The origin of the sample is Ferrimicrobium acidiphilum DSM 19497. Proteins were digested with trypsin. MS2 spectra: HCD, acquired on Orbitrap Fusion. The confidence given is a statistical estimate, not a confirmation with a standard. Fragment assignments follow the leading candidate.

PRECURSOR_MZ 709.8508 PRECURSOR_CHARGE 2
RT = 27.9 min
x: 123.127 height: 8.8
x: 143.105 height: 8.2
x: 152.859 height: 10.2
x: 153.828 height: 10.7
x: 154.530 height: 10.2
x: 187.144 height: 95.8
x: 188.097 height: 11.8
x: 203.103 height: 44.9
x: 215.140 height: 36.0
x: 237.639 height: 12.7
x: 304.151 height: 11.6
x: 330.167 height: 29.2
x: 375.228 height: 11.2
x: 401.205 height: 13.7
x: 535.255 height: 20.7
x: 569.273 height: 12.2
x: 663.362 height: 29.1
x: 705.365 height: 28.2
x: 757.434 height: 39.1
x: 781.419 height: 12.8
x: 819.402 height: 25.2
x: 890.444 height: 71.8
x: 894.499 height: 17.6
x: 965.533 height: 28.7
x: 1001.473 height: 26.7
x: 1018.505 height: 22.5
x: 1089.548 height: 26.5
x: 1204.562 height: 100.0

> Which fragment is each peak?
y(11) at 1204.56, a(2) at 187.14, y(8) at 890.44, b(2) at 215.14, b(3) at 330.17, y(6) at 705.37, y(9)-NH3 at 1001.47, y(10) at 1089.55, y(7) at 819.40, y(9) at 1018.51, y(4) at 535.26, b(4) at 401.21, y(3) at 375.23

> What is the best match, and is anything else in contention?
TLDAQANGLC[Carbamidomethyl]LDK (99%)

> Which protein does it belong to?
Septum formation-related domain-containing protein (FEAC_27440, A0A0D8FRB0), residues 97 to 109.

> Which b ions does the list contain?
b2, b3 and b4.

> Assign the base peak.
The peak at m/z 1204.562 is the ion y(11), which here means the last 11 residues (DAQANGLCLDK), charge 1+.

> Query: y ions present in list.
y3, y4, y6, y7, y8, y9, y10 and y11.